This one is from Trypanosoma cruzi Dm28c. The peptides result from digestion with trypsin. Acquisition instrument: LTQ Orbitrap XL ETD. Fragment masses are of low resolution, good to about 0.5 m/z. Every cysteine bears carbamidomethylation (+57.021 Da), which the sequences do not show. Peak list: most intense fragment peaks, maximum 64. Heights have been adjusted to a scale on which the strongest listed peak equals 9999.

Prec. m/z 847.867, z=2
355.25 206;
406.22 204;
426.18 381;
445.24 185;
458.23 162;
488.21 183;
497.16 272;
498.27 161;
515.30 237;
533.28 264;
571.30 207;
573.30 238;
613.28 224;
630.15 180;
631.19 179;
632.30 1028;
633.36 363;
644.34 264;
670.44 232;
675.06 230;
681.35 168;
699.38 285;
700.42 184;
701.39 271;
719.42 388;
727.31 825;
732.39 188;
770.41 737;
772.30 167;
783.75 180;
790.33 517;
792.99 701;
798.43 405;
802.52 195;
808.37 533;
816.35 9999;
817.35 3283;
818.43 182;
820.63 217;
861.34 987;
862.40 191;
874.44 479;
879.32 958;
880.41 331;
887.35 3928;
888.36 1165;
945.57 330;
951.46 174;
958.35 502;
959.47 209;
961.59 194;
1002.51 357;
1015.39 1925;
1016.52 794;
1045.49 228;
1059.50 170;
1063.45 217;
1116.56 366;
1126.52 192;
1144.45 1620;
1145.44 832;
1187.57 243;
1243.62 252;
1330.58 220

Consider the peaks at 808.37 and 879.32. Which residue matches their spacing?
The interval measures 70.95 and matches alanine (A), residue mass 71.04.

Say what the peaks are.
y7 at 816.35, y8 at 887.35, y7 M+1 at 817.35, y10 at 1015.39, y11 at 1144.45, y8 M+1 at 888.36, y5 at 632.30, b9-18 at 861.34, b9 at 879.32, y11 M+1 at 1145.44, y10 M+1 at 1016.52, b8 at 808.37, b8-18 at 790.33, y5 M+1 at 633.36, b9 M+1 at 880.41, b5-18 at 533.28, y12 at 1243.62, b11-18 at 1045.49, y13 at 1330.58, b11 at 1063.45, y3 at 406.22, b9-18 M+1 at 862.40

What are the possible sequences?
FGCSVEGAAPSPECAR
Confidence in the match: confident